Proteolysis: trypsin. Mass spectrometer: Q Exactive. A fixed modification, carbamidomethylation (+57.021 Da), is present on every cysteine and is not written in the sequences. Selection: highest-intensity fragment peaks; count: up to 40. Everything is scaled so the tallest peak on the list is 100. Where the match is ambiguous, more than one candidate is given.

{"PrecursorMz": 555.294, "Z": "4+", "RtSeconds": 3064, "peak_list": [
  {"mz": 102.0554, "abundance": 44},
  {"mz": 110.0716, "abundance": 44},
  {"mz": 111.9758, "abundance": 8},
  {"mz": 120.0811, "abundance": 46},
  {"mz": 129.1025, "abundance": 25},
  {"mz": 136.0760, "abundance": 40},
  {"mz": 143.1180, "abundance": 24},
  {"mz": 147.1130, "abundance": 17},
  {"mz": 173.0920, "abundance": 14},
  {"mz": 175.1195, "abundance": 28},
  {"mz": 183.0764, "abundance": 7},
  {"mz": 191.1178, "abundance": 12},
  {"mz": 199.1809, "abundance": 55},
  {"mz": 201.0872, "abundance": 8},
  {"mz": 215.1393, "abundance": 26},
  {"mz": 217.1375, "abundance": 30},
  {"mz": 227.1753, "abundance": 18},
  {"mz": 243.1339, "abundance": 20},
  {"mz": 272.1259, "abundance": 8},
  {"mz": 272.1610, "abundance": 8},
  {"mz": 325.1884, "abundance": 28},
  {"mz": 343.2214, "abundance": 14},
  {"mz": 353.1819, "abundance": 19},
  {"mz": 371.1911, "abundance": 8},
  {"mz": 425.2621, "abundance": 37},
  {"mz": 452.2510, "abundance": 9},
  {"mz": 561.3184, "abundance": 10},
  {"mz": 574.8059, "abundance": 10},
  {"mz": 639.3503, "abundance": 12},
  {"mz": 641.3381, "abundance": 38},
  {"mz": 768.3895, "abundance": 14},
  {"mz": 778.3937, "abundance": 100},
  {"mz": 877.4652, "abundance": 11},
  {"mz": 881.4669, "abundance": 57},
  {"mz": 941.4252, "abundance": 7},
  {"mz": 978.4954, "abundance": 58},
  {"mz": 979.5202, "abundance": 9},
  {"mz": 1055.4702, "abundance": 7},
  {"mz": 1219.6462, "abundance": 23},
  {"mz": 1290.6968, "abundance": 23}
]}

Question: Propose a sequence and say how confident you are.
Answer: EAAVVSELEAAGITVHTDHIR [almost certain, 99%]

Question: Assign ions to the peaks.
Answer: 175.1195 [y1], 425.2621 [y3], 641.3381 [y5], 778.3937 [y6], 877.4652 [y7], 978.4954 [y8], 574.8059 [y10(2+)], 1219.6462 [y11], 1290.6968 [y12], 201.0872 [b2], 272.1259 [b3], 371.1911 [b4], 183.0764 [b2-18], 353.1819 [b4-18], 452.2510 [b5-18], 102.0554 [a1], 173.0920 [a2], 215.1393 [internal IT], 243.1339 [internal EL], 272.1610 [internal GIT], 110.0716 [imm. H]

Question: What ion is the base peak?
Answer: m/z 778.3937 is due to y6, that is, the last 6 residues (HTDHIR), charge 1+.

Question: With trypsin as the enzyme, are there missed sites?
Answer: Zero missed sites.

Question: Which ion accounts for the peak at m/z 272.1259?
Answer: That's b3 at m/z 272.1259, in other words the first 3 residues (EAA), charge 1+.

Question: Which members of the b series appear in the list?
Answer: b2, b3 and b4.